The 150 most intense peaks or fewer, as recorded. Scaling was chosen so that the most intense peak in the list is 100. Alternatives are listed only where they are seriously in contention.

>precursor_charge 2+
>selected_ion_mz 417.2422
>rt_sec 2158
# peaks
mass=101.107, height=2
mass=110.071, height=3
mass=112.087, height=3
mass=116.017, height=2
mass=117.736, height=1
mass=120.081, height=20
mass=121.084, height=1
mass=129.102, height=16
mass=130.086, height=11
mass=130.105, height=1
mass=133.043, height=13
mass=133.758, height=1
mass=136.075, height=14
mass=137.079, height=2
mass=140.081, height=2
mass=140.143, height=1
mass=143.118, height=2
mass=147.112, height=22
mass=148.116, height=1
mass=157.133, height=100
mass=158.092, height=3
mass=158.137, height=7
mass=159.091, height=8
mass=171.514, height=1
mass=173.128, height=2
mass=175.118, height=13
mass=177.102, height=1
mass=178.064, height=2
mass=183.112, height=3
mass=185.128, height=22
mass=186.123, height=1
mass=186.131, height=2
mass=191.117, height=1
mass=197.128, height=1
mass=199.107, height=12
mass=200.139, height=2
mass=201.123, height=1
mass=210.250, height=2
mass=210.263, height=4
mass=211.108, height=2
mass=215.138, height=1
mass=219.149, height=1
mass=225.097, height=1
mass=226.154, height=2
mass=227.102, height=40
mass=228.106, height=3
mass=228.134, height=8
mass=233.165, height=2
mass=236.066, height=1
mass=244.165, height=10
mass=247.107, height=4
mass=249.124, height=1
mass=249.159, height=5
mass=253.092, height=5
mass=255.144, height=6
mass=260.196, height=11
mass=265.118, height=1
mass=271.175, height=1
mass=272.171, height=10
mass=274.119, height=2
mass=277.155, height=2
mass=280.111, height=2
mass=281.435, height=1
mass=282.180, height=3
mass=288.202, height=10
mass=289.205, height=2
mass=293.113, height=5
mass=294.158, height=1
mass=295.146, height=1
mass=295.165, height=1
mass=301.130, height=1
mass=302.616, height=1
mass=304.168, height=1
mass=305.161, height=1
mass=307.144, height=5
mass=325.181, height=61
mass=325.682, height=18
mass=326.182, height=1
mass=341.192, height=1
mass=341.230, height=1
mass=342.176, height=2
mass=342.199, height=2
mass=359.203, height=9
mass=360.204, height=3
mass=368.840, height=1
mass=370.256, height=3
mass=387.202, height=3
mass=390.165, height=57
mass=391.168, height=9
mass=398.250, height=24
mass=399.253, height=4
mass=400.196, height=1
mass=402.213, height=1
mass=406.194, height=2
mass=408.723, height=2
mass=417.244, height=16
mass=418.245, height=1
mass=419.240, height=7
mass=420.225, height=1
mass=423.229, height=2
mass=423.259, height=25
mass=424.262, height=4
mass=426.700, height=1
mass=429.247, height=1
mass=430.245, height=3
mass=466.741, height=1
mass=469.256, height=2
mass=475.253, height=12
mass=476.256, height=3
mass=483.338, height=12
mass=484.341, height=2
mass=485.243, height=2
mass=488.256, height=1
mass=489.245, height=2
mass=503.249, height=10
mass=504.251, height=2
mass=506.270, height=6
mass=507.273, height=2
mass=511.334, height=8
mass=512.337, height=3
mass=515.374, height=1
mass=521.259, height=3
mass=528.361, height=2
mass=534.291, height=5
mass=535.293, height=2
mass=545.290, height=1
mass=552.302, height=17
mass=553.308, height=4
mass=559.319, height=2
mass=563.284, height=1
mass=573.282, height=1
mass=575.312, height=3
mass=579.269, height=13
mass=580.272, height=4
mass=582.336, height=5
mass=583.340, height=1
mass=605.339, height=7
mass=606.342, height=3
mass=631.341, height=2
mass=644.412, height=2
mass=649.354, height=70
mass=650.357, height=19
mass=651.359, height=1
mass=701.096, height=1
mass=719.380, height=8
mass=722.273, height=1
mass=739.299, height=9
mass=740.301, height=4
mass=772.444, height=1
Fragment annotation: 101.107: immonium K, 129.102: y1-H2O, 130.086: y1-NH3, 130.105: y1-H2O M+1, 136.075: immonium Y, 137.079: immonium Y M+1, 147.112: y1, 148.116: y1 M+1, 157.133: a2, 158.137: a2 M+1, 185.128: b2, 186.131: b2 M+1, 199.107: internal PE-CO, 227.102: internal PE, 228.106: internal PE M+1, 249.159: internal YL-CO, 260.196: y2, 265.118: internal EY-CO, 277.155: internal YL, 282.180: b3, 293.113: internal EY, 325.181: y5^2, 325.682: y5^2 M+1, 326.182: y5^2 M+2, 390.165: internal PEY, 391.168: internal PEY M+1, 406.194: internal EYL, 408.723: prec-NH3^2, 417.244: prec^2, 423.259: y3, 424.262: y3 M+1, 503.249: internal LPEY, 504.251: internal LPEY M+1, 534.291: y4-H2O, 535.293: y4-H2O M+1, 552.302: y4, 553.308: y4 M+1, 631.341: y5-H2O, 649.354: y5, 650.357: y5 M+1, 651.359: y5 M+2
Sequence: ALPEYLK
Reliability: high
Mods: none | Share of listed intensity explained: 62%

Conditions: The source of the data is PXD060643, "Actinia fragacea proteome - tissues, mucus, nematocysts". This one is from Actinia fragacea. Conditions of this sample: material: nematocysts; extract: SDT buffer protein extract, trypsin digest. Protein digestion was performed with trypsin. Acquisition instrument: Q Exactive HF.